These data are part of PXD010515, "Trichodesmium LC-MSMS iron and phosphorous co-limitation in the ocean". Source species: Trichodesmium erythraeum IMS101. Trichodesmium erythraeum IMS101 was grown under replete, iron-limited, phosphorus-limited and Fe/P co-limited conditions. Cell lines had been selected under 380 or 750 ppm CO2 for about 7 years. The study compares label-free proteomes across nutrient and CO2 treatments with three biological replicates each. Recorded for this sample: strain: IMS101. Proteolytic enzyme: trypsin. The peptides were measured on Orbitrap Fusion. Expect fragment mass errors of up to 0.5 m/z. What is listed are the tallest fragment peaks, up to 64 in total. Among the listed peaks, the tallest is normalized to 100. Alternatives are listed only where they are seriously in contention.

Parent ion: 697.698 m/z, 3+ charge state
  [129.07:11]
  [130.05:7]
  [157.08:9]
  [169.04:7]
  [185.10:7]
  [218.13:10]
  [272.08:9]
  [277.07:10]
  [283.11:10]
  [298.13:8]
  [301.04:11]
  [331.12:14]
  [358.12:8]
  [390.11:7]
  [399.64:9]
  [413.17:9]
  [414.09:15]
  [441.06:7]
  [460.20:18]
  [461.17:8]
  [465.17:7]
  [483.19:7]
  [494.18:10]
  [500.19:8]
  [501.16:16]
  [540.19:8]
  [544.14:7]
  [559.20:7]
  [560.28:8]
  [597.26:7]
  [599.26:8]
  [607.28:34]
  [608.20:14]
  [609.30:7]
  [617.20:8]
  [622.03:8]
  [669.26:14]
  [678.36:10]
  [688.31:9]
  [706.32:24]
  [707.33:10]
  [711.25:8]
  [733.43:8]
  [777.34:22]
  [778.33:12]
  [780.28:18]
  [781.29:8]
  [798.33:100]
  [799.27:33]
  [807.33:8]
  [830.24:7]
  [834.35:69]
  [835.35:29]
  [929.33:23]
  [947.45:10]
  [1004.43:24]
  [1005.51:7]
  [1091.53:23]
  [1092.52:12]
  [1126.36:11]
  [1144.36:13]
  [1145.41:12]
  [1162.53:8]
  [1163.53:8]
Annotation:
y(1)-H2O	129.07
y(2)	218.13
b(3)-H2O	283.11
b(3)	301.04
y(3)	331.12
b(8)²⁺	399.64
b(4)	414.09
y(4)	460.20
b(5)-H2O	483.19
b(5)	501.16
b(11)²⁺	544.14
y(5)	607.28
y(5) M+1	608.20
b(7)	669.26
y(6)-H2O	688.31
y(6)	706.32
y(6) M+1	707.33
y(7)	777.34
y(7) M+1	778.33
b(8)-H2O	780.28
b(8)	798.33
b(8) M+1	799.27
b(17)-H2O²⁺	807.33
y(17)-H2O²⁺	830.24
y(8)	834.35
y(8) M+1	835.35
b(9)	929.33
y(9)	947.45
y(10)	1004.43
y(10) M+1	1005.51
y(11)	1091.53
y(11) M+1	1092.52
b(12)	1144.36
b(12) M+1	1145.41
y(12)	1162.53
Possible identities:
1. DGKISPAEMASGLGAVFELAK, 99%
Modified residues: none | Monoisotopic mass: 2090.0718 Da | Share of listed intensity explained: 74% | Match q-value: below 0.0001 | Precursor neutral mass: 2090.072 Da